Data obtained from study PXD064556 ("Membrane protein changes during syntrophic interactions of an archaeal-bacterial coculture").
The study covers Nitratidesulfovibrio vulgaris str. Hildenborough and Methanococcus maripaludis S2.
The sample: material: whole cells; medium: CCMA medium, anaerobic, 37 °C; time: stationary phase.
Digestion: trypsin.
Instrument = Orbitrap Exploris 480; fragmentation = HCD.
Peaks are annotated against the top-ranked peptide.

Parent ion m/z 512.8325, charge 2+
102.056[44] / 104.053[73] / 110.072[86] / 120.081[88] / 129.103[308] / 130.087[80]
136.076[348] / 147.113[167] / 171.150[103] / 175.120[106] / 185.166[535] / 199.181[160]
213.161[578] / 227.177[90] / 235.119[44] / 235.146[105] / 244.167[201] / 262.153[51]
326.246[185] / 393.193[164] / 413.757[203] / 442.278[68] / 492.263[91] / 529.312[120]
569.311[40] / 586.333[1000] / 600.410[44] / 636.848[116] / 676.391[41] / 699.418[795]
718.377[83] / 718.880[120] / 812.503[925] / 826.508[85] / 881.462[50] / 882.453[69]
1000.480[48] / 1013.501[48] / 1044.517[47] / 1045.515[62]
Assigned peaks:
175.120  y1
185.166  a2
199.181  II-CO internal
213.161  b2
227.177  II internal
326.246  b3
442.278  y4
529.312  y5
569.311  y6-NH3
586.333  y6
699.418  y7
812.503  y8
Hits:
1. VIILGSGPIR [very strong]
PTMs: none | Chemical formula: C47H85N13O12 | Cleavages seen: 6 of 9 | Organism: Methanococcus maripaludis | Measured neutral mass: 1023.650 Da